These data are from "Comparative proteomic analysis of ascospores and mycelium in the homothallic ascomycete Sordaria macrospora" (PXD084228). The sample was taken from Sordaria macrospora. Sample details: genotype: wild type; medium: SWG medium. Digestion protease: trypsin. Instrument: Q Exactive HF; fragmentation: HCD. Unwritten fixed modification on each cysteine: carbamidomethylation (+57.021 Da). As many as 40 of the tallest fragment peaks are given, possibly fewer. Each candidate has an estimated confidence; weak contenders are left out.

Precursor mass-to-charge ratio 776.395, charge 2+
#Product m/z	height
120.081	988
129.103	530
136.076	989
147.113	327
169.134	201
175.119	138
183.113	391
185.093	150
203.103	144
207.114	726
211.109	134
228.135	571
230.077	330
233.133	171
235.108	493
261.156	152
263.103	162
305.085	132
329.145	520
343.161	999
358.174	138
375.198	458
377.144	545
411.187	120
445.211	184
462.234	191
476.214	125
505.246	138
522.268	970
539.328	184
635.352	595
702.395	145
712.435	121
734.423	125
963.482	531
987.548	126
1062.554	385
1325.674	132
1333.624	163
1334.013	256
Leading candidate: LNDFVNDVIFNNK
Confidence in the match: confident, 99%
PTMs: none; Formula: C70H106N18O22; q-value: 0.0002; Protein match: Carnitine O-acetyltransferase, mitochondrial (SMACR_01845, A0A8S9A5W8); Measured neutral mass: 1550.775 Da; Residues whose order the peaks leave open: L1-N2, N6-D7
Fragment ions:
343.161 → b3
120.081 → F immonium
522.268 → y4
635.352 → y5
228.135 → b2
377.144 → int. NDF
963.482 → y8
129.103 → y1-18
329.145 → int. VND
235.108 → int. DF-28
375.198 → y3
1062.554 → y9
230.077 → int. ND
147.113 → y1
263.103 → int. DF
261.156 → y2
505.246 → y4-17
358.174 → y3-17
211.109 → b2-17
476.214 → int. NDFV
734.423 → y6